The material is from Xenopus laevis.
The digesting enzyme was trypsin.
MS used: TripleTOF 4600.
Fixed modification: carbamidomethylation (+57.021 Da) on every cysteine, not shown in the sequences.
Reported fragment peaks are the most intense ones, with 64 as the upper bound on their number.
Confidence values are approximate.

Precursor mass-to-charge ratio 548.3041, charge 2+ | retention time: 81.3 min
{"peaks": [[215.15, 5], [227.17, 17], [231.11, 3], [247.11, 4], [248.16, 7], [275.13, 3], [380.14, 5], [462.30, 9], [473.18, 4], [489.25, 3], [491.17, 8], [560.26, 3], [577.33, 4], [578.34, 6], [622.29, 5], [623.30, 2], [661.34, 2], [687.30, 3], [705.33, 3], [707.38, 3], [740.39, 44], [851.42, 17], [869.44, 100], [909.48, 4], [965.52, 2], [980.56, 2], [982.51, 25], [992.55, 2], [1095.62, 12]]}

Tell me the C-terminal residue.
Lysine (K).

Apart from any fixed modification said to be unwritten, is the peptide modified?
No, there is none to report.

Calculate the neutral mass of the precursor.
It is 1094.594 Da, since (m/z − 1.00728) × 2 gives that value.

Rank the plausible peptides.
LLEYDTLTK
Match probability: 0.99
Alternatives: none found

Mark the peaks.
227.17 -> b2, 248.16 -> y2, 462.30 -> y4, 577.33 -> y5, 740.39 -> y6, 851.42 -> y7-H2O, 869.44 -> y7, 982.51 -> y8

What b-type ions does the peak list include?
b2.

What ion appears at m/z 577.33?
The peak at m/z 577.33 is the ion y5, which here means the last 5 residues (DTLTK), charge 1+.